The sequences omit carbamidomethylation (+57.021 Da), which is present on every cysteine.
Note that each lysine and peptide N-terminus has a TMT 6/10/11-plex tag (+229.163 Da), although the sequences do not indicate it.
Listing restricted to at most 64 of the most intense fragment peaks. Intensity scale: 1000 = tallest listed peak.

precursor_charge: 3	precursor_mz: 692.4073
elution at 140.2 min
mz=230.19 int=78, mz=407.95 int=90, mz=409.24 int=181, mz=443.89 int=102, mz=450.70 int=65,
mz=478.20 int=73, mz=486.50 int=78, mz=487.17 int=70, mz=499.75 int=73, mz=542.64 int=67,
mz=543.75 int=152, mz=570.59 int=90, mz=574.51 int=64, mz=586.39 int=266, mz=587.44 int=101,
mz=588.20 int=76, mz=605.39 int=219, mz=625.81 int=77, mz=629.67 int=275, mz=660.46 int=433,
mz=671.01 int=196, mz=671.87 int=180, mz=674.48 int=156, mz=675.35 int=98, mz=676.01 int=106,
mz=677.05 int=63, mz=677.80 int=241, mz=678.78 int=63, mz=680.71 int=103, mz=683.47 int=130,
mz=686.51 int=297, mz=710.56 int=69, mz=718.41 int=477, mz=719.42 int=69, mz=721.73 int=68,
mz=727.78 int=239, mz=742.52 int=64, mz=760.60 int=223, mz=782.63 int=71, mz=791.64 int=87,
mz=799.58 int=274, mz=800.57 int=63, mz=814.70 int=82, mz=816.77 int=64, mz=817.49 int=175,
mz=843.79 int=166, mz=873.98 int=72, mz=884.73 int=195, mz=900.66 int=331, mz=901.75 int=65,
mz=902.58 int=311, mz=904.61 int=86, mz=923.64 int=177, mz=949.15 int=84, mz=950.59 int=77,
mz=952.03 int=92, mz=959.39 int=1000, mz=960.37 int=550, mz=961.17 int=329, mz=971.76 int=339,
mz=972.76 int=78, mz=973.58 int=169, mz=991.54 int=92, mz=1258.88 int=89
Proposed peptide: CGSALVSSLATGLKPR, probability 99%
Modifications: only the fixed ones
Elemental formula: C84[13C]8H161N23[15N]2O26S
Error: +1.3 ppm
Backbone bonds with an ion: 11 of 15
From protein: CWF19-like protein 1 (CWF19L1, Q69YN2)
Taxon: Homo sapiens
Neutral mass: 2074.200 Da
Annotated peaks: {"742.52": "y4", "799.58": "y5", "900.66": "y6", "971.76": "y7", "486.50": "y7^2", "586.39": "y9^2", "1258.88": "y10", "843.79": "y15^2", "605.39": "b4", "718.41": "b5", "817.49": "b6", "904.61": "b7", "991.54": "b8", "902.58": "b14^2", "782.63": "y5-17", "973.58": "b8-18", "543.75": "y14^3 or b9-18^2", "686.51": "parent-18^3", "719.42": "b5 13C", "800.57": "y5 13C", "901.75": "y6 13C", "972.76": "y7 13C"}

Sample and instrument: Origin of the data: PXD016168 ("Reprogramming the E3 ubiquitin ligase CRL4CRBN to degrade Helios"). Taxonomy: Homo sapiens. Recorded for this sample: run type: fraction series; strain: Jurkat; material: cells; health: T-cell acute lymphoblastic leukemia cell line; time: 4 hours; tmt channels: vehicle (DMSO) x3, ALV1 1 µM, ALV2 1 µM; fraction: 20. enzyme=trypsin. Mass spectrometer: Orbitrap Fusion Lumos. Fragmentation method: CID. MS2 resolution: low (0.5 m/z tolerance).